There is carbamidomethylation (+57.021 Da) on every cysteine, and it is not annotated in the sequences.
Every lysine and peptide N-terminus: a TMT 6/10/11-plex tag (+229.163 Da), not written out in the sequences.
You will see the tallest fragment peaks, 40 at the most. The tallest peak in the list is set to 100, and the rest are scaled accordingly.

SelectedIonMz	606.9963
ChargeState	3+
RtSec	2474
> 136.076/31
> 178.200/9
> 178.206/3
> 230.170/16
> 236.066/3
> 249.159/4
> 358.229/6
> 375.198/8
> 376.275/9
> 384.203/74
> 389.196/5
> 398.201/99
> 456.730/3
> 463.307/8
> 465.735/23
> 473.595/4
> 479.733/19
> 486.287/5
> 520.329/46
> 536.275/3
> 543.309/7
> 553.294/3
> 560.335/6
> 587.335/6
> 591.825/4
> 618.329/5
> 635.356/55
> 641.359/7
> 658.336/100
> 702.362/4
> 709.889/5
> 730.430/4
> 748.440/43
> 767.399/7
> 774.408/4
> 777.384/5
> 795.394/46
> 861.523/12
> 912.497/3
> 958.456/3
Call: QQGDHYILN[+0.9840]GSK - 0.99
Modified residues: deamidation on N9; Chemical formula: C74[13C]8H129N19[15N]2O25; Mass error: -0.4 ppm; Share of listed intensity explained: 76%; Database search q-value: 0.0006; Protein's organism: Mus musculus
Peak identities: 136.076 is immonium Y; 230.170 is tag ion; 358.229 is b1; 376.275 is y1; 389.196 is b5-H2O++; 398.201 is b5++; 463.307 is y2; 479.733 is b6++; 486.287 is b2; 520.329 is y3; 536.275 is b7++; 543.309 is b3; 618.329 is y4-NH3; 635.356 is y4; 658.336 is b4; 730.430 is y5-H2O; 748.440 is y5; 767.399 is a5; 777.384 is b5-H2O; 795.394 is b5; 861.523 is y6; 958.456 is b6

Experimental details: Derived from Mus musculus. Sample conditions: run type: fraction series; material: liver; genotype: Hlcs floxed; time: 24 h fasted; tmt mix: eGFP-injected control and iCre-injected Hlcs liver knockout; fraction: 15. Digestion was done with trypsin. Data were collected with HCD fragmentation on Orbitrap Fusion Lumos.